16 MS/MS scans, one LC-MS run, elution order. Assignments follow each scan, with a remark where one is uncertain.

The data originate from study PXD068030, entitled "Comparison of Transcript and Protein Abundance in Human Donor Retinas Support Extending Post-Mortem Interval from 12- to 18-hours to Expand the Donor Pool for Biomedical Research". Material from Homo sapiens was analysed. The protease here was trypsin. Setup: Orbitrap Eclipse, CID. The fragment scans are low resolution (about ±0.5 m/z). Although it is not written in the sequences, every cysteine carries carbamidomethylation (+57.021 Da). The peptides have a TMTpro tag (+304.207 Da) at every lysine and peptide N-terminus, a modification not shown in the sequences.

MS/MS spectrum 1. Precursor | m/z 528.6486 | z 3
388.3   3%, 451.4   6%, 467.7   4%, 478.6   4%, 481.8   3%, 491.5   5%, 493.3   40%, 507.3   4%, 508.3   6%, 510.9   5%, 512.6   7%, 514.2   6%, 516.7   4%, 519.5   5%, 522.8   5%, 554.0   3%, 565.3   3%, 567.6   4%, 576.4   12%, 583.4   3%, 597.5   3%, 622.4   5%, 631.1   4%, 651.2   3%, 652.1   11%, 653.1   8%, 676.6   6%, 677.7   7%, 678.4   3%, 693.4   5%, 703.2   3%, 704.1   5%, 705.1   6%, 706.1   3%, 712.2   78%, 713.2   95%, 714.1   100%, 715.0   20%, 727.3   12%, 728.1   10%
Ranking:
1. RPWFAGNK: 0.90
Cleavages seen: 4 of 7; Species: Homo sapiens; Neutral mass: 1582.924 Da; Order taken from the database: R1-F4
Marked peaks:
451.4  y1
565.3  y2
622.4  y3
693.4  y4
727.3  b3-17

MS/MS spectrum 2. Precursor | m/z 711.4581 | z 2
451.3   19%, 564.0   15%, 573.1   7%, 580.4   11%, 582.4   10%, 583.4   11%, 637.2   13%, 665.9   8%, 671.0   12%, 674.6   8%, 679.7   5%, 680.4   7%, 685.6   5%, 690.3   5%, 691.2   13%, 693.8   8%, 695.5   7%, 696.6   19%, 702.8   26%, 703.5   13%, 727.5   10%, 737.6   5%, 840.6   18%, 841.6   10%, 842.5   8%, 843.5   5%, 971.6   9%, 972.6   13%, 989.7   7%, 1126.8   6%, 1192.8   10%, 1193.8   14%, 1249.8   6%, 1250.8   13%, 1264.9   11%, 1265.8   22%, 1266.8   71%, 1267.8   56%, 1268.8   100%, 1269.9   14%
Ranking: no reliable match
Neutral mass: 1420.902 Da

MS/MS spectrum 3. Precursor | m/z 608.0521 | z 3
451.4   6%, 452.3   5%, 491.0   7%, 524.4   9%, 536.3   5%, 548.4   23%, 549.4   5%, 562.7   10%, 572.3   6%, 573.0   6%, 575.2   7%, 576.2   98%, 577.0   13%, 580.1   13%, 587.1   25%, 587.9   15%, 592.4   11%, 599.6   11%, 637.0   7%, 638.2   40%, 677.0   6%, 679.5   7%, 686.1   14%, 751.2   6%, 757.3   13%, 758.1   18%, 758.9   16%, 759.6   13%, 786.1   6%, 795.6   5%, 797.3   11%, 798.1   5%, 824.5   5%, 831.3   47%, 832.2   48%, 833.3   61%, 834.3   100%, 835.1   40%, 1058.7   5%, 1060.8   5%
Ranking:
1. FGAVYKPK: 0.90
Cleavages seen: 6 of 7; Species: Homo sapiens; Neutral mass: 1821.134 Da; Order taken from the database: G2-A3
Marked peaks:
451.4  y1
491.0  y3(2+)
548.4  y2
549.4  y2+i
572.3  y4(2+)
580.1  b3
638.2  b6(2+)
679.5  b4
686.1  y7(2+)
824.5  b5-18

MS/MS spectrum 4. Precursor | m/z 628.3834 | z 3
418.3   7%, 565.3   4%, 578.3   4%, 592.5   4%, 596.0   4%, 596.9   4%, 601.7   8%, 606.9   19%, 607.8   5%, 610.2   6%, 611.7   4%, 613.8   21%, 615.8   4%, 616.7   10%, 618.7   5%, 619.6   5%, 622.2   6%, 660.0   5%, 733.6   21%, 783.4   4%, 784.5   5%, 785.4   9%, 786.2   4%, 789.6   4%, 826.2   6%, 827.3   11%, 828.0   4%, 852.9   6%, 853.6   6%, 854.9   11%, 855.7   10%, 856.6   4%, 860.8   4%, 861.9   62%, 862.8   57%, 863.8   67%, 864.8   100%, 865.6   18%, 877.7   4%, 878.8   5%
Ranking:
1. IFSQANTPLKR: 0.90
Cleavages seen: 4 of 10; Species: Homo sapiens; Neutral mass: 1882.128 Da; Order taken from the database: Q4-K10
Marked peaks:
418.3  b1
565.3  b2
616.7  y8(2+)
660.0  y9(2+)
733.6  y10(2+)
854.9  b10(2+)

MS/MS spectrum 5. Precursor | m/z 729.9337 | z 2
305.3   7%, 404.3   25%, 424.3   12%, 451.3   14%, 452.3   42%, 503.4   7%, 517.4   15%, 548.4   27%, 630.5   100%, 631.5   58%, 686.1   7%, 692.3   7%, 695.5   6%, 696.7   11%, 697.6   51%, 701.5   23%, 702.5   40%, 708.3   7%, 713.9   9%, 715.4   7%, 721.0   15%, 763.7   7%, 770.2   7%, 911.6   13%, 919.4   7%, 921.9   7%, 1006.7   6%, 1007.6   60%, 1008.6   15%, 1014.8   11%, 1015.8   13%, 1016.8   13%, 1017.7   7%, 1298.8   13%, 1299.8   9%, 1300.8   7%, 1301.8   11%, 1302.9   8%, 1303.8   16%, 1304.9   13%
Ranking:
1. FPFNTPK: 0.45
2. anything else: 0.55
Neutral mass: 1457.853 Da
Marked peaks:
424.3  a1
451.3  y1
452.3  b1
548.4  y2
721.0  precursor-18(2+)
763.7  y4
911.6  b5
1007.6  y6
1008.6  b6

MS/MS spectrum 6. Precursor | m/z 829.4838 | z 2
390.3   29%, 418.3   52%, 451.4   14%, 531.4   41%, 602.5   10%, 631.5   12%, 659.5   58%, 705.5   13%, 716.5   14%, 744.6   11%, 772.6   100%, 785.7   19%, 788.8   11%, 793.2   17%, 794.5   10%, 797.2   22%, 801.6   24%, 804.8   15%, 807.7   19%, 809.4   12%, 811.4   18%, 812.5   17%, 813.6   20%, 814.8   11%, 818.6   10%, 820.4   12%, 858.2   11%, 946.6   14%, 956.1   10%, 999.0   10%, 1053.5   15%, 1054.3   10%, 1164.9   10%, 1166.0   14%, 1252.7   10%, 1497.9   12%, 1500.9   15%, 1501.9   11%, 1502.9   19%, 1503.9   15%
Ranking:
1. TWLLQTCK: 0.90
Cleavages seen: 5 of 7; Species: Homo sapiens; Neutral mass: 1656.953 Da; Order taken from the database: W2-L3, T6-C7
Marked peaks:
451.4  y1
705.5  b3
818.6  b4
820.4  precursor-18(2+)
946.6  b5
1252.7  y7

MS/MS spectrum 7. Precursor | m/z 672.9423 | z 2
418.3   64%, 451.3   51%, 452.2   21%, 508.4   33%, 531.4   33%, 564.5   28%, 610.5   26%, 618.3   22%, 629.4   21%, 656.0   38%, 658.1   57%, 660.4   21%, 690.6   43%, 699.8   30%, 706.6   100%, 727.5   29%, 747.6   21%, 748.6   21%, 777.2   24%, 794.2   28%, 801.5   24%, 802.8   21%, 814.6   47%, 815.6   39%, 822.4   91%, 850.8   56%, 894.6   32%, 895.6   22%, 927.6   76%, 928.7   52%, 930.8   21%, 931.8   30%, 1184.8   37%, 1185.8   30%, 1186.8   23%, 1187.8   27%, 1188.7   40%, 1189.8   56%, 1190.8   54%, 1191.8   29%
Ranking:
1. LLDRLVRR: 0.55
2. anything else: 0.45
Neutral mass: 1343.870 Da
Marked peaks:
418.3  b1
531.4  b2
618.3  a3
629.4  b3-17
814.6  y6
927.6  y7
928.7  y7+i

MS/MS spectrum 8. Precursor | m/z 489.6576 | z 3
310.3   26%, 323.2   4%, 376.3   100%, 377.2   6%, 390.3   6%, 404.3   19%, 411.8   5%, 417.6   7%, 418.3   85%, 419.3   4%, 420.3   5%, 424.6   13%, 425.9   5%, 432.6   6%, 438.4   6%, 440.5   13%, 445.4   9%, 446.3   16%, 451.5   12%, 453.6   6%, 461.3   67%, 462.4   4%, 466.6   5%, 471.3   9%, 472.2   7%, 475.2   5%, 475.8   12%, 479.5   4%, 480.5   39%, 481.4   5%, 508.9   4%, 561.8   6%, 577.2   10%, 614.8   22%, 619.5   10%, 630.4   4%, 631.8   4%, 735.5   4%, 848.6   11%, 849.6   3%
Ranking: unknown
Neutral mass: 1465.951 Da

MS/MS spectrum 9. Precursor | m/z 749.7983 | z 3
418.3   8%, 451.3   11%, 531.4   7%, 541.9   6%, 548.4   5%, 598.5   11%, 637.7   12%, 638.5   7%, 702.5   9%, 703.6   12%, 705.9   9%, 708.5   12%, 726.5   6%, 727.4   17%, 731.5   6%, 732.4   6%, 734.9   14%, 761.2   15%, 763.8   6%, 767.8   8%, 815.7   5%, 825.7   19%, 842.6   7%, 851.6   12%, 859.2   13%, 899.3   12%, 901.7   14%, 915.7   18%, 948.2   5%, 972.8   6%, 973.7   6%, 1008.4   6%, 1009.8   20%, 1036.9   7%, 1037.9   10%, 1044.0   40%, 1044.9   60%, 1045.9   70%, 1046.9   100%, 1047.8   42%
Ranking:
1. LLSLLEKDEFK: 0.99
Cleavages seen: 10 of 10; Species: Homo sapiens; Neutral mass: 2246.373 Da; Order taken from the database: none
Marked peaks:
418.3  b1
451.3  y1
531.4  b2
598.5  y2
637.7  y5(2+)
702.5  y6(2+)
703.6  b7(2+)
727.4  y3
731.5  b4
761.2  b8(2+)
815.7  y8(2+)
825.7  b9(2+)
842.6  y4
859.2  y9(2+)
899.3  b10(2+)
915.7  y10(2+)

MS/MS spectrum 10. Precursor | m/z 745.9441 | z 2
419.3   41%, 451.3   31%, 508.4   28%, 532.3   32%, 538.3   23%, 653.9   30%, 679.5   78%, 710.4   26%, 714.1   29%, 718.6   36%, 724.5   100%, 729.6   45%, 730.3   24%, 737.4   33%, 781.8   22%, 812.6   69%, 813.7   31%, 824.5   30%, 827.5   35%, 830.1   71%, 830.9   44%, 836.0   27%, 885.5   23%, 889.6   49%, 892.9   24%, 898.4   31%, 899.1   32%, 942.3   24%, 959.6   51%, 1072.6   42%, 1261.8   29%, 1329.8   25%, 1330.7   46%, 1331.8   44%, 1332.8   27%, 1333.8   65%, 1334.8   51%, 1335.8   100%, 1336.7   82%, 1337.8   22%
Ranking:
1. NIFPIWALGR: 0.75
2. anything else: 0.25
Neutral mass: 1489.874 Da
Marked peaks:
419.3  b1
532.3  b2
679.5  b3
812.6  y7
813.7  y7+i
889.6  b5
959.6  y8
1072.6  y9

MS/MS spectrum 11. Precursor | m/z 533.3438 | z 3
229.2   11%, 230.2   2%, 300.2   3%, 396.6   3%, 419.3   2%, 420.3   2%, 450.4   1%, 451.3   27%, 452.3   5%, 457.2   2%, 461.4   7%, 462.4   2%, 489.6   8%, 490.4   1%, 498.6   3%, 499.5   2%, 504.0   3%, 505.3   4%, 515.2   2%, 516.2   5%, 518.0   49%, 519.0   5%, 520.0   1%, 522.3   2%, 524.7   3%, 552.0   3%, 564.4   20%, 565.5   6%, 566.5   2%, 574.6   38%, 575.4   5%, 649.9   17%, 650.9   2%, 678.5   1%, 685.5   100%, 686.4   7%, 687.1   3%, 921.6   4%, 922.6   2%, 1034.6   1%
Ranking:
1. LFLENLIK: 0.85
2. anything else: 0.15
Cleavages seen: 5 of 7; Species: Homo sapiens; Neutral mass: 1597.010 Da; Order taken from the database: L1-L3
Marked peaks:
396.6  y4(2+)
451.3  y1
452.3  y1+i
564.4  y2
574.6  b7(2+)
678.5  b3
921.6  b5
922.6  b5+i
1034.6  b6

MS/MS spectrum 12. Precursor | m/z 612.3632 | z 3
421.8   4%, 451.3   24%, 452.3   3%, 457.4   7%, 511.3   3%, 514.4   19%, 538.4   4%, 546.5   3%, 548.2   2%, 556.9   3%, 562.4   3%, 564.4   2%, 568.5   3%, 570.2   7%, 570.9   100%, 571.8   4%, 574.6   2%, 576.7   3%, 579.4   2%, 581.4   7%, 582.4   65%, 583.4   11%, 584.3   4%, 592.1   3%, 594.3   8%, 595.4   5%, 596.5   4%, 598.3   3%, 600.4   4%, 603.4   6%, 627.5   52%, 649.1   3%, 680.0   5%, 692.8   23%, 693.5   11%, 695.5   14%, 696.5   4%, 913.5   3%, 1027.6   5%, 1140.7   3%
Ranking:
1. YLNFANLIMK: 0.99
Cleavages seen: 5 of 9; Species: Homo sapiens; Neutral mass: 1834.068 Da; Order taken from the database: Y1-L2, N3-A5
Marked peaks:
451.3  y1
452.3  y1+i
457.4  b5(2+)
514.4  b6(2+)
570.9  y7(2+) or b7(2+)
581.4  b2
582.4  y2
583.4  y2+i
627.5  b8(2+)
692.8  b9(2+)
695.5  y3 or b3
913.5  b5
1027.6  b6

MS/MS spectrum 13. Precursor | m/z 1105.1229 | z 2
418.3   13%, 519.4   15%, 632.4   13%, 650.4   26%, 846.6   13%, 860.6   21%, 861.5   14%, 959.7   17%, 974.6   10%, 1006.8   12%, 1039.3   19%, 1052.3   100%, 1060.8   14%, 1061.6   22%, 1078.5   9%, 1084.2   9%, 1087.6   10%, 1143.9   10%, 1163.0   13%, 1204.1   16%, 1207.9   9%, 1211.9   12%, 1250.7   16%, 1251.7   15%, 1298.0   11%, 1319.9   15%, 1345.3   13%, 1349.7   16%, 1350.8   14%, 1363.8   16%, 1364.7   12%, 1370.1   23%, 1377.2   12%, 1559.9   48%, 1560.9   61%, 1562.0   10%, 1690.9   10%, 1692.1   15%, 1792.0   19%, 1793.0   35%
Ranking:
1. ITMPVIFNEPLSFLQR: 0.90
Cleavages seen: 6 of 15; Species: Homo sapiens; Neutral mass: 2208.231 Da; Order taken from the database: P4-V5, F7-E9, P10-R16
Marked peaks:
418.3  b1
519.4  b2
632.4  b3-18 or y5-18
650.4  y5 or b3
846.6  b5
860.6  y7
861.5  y7+i
959.7  b6
1250.7  y10
1251.7  y10+i
1349.7  b9
1350.8  b9+i
1363.8  y11
1364.7  y11+i
1559.9  y13
1690.9  y14
1792.0  y15

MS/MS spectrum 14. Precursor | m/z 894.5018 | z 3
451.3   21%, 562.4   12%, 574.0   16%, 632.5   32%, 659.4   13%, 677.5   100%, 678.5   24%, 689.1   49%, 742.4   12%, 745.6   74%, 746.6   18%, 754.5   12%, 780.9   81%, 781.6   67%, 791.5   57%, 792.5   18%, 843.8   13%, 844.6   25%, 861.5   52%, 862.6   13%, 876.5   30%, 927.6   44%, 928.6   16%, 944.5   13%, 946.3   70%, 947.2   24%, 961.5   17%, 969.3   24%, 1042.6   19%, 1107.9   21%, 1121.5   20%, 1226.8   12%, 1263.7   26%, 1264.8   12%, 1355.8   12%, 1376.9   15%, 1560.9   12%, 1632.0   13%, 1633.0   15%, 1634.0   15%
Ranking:
1. QSILDMTAVLLACGINPEK: 0.99
Cleavages seen: 9 of 18; Species: Homo sapiens; Neutral mass: 2680.484 Da; Order taken from the database: Q1-D5, M6-V9, G14-I15, P17-E18
Marked peaks:
451.3  y1
562.4  y2-18
632.5  b9(2+)
659.4  y3-18
677.5  y3
678.5  y3+i
689.1  b10(2+)
745.6  b11(2+)
780.9  b12(2+)
791.5  y4
792.5  y4+i
844.6  b5-17
861.5  b5
862.6  b5+i
944.5  y6-17
946.3  b15(2+)
961.5  y6
1042.6  b17-18(2+)
1121.5  y7
1263.7  b9
1264.8  b9+i
1376.9  b10
1560.9  b12

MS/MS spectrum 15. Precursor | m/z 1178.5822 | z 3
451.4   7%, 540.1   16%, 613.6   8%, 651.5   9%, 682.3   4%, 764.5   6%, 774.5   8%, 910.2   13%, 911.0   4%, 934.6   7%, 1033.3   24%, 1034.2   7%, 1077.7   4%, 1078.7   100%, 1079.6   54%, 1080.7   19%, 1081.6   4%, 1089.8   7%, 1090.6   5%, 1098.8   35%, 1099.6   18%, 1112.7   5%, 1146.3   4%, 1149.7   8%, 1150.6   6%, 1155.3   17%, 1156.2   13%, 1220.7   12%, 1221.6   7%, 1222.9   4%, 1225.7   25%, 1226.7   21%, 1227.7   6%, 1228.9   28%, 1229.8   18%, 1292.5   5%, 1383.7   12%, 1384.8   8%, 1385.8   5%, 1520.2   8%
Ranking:
1. VEQLCSGAAYCQFMDMLFPGCISLK: 0.90
Cleavages seen: 13 of 24; Species: Homo sapiens; Neutral mass: 3532.725 Da; Order taken from the database: V1-L4, S6-A8, C11-F13, M14-D15, P19-C21, S23-L24
Marked peaks:
451.4  y1
540.1  y7(2+) or b7(2+)
613.6  y8(2+)
651.5  y3
764.5  y4
774.5  b4
910.2  b13(2+)
934.6  b5
1033.3  b15(2+)
1078.7  y7
1079.6  y7+i
1089.8  b16-18(2+)
1098.8  b16(2+)
1149.7  b8
1150.6  b8+i
1155.3  b17(2+)
1220.7  b9
1221.6  b9+i
1225.7  y8
1226.7  y8+i
1228.9  y18(2+) or b18(2+)
1383.7  b10
1384.8  b10+i

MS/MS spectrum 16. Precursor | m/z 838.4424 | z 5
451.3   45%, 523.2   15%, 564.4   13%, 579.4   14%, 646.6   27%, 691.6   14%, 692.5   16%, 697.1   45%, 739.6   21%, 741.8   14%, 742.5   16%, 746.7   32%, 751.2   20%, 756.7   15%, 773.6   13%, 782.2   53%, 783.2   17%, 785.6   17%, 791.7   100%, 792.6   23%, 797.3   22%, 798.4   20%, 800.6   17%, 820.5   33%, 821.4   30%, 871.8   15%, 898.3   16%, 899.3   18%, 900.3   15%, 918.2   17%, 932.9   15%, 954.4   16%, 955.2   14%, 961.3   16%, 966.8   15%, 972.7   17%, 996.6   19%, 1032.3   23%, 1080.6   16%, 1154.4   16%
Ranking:
1. TVFIQEFTETVAANSSFSQSFAVTPILAASCQK: 0.90
Cleavages seen: 7 of 32; Species: Homo sapiens; Neutral mass: 4187.176 Da; Order taken from the database: T1-F21, P25-S30
Marked peaks:
451.3  y1
579.4  y2
646.6  y9(2+)
697.1  y10(2+)
739.6  y3
746.7  y11(2+)
782.2  y12(2+)